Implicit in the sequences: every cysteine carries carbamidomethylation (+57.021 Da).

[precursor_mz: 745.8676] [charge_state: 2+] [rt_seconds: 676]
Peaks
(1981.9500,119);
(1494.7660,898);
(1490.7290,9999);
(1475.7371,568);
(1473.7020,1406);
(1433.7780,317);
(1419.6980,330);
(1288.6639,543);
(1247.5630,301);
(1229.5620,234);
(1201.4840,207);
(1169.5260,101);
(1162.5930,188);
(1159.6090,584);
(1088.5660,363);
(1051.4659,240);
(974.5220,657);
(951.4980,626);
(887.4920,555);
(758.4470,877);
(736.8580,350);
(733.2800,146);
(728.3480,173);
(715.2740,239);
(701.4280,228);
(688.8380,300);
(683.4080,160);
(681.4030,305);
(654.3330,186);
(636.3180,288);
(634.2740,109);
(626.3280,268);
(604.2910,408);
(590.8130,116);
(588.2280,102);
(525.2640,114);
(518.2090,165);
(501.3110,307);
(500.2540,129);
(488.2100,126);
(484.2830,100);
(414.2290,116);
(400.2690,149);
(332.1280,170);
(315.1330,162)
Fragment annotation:
* 1490.7290 = p
* 758.4470 = y7
* 974.5220 = y9
* 1159.6090 = y11
* 887.4920 = y8
* 1288.6639 = y12
* 1088.5660 = y10
* 736.8580 = p-H2O(2+)
* 1419.6980 = y13
* 501.3110 = y4
* 1247.5630 = b12
* 636.3180 = y12-NH3(2+)
* 715.2740 = b7-H2O
* 1229.5620 = b12-H2O
* 701.4280 = y6
* 332.1280 = b3
* 683.4080 = y6-H2O
* 400.2690 = y3
* 733.2800 = b7
* 484.2830 = y4-NH3
Candidate sequences:
1. AMEANSEGSLTRPK (0.99)
PTMs: none | Precursor error: +0.8 ppm | Intensity explained: 69% | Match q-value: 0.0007 | Protein match: Complexin-1 (Cplx1, P63040) | Species: Mus musculus | Neutral mass: 1489.721 Da | Specificity: one end was not made by the enzyme | Residues whose order the peaks leave open: S9-L10, P13-K14

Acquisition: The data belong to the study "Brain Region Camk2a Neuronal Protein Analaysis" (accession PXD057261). The sample derives from Mus musculus. Experimental condition: extract: BONCAT-labelled protein enrichment (DBCO beads). The protease here was trypsin. The instrument in this experiment was timsTOF Pro.